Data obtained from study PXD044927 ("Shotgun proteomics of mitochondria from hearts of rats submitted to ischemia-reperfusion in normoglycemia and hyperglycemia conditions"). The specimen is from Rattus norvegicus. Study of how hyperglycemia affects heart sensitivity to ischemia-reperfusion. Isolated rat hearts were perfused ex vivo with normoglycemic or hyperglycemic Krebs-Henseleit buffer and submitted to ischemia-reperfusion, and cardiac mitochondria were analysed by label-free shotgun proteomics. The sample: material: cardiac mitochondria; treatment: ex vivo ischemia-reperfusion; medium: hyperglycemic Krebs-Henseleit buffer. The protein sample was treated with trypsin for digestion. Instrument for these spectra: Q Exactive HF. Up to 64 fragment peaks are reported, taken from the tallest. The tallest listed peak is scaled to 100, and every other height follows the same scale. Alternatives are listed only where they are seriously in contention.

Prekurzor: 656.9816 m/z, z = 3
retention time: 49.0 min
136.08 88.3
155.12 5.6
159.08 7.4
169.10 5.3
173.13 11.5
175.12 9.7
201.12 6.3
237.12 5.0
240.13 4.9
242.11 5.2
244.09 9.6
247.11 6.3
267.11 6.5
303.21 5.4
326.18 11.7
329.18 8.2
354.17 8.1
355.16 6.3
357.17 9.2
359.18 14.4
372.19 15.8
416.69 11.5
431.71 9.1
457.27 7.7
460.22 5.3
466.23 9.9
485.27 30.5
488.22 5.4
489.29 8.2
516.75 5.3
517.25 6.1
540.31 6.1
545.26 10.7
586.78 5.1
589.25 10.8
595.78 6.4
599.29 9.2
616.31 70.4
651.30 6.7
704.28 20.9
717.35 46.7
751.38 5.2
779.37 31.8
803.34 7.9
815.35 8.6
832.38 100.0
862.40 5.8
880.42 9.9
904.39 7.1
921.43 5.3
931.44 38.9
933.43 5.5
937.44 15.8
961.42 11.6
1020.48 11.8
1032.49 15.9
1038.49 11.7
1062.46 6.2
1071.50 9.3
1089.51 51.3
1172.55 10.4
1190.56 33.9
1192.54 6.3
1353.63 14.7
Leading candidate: KGADIMYTGTVDC(nem)WRK
Confidence in the match: very strong, 99%
Next best: none in contention
PTMs: N-ethylmaleimide on C13
Elemental formula: C86H133N23O26S2
Error: -0.2 ppm
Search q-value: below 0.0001
Source protein: ADP/ATP translocase 1 (Slc25a4, Q05962)
Observed mass: 1967.923 Da
Stretches of unproven order: K1-D4, R15-K16
Fragment annotation:
* 136.08 = Imm-Y
* 159.08 = int. TG
* 169.10 = b2-NH3
* 173.13 = int. TV-CO
* 201.12 = int. TV
* 240.13 = b3-NH3
* 244.09 = int. GAD
* 303.21 = y2
* 354.17 = b4-H2O
* 355.16 = b4-NH3
* 357.17 = int. GADI
* 359.18 = y4(2+)
* 372.19 = b4
* 416.69 = y5(2+)
* 431.71 = b8-H2O(2+)
* 457.27 = a5
* 460.22 = b9-H2O(2+)
* 466.23 = y6(2+)
* 485.27 = b5
* 489.29 = y3
* 516.75 = y7(2+)
* 517.25 = y7(2+) isotope
* 545.26 = y8(2+)
* 586.78 = y9-H2O(2+)
* 595.78 = y9(2+)
* 599.29 = b6-NH3
* 616.31 = b6
* 651.30 = precursor-NH3(3+)
* 717.35 = y4
* 751.38 = a7
* 779.37 = b7
* 815.35 = y5-NH3
* 832.38 = y5
* 862.40 = b8-H2O
* 880.42 = b8
* 931.44 = y6
* 937.44 = b9
* 1020.48 = b10-H2O
* 1032.49 = y7
* 1038.49 = b10
* 1071.50 = y8-H2O
* 1089.51 = y8
* 1172.55 = y9-H2O
* 1190.56 = y9
* 1353.63 = y10